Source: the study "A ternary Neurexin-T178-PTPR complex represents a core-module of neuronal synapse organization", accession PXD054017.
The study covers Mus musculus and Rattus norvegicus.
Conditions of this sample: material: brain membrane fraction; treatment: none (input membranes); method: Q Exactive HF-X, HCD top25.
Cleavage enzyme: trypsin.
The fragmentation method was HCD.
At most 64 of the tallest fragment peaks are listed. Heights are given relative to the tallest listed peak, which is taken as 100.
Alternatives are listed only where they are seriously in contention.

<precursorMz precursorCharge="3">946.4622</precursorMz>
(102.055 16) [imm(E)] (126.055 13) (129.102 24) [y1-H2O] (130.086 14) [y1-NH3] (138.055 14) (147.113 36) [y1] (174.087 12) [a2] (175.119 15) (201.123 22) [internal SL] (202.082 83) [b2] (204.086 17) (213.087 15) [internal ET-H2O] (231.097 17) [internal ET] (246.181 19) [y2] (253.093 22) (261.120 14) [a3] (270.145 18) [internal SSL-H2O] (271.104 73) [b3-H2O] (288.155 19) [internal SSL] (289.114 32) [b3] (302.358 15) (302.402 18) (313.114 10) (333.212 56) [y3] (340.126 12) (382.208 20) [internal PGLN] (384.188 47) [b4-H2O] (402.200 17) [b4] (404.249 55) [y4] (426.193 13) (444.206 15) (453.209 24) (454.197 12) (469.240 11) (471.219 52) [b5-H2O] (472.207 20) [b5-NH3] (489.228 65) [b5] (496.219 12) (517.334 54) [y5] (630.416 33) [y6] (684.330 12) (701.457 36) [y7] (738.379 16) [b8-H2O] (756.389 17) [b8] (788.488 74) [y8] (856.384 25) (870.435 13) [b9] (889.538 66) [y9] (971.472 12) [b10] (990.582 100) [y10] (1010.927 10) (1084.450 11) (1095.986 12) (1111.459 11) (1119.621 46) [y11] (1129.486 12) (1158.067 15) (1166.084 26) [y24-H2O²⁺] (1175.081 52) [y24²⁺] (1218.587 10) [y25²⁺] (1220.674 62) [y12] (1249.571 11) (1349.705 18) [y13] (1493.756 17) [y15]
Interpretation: NSSLSPGLNTSNGDGSETETTSAILASVK
P(correct): 99%
Modified residues: none
Explained intensity: 80%
Backbone bonds with an ion: 21 of 28
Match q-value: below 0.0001
Precursor neutral mass: 2836.365 Da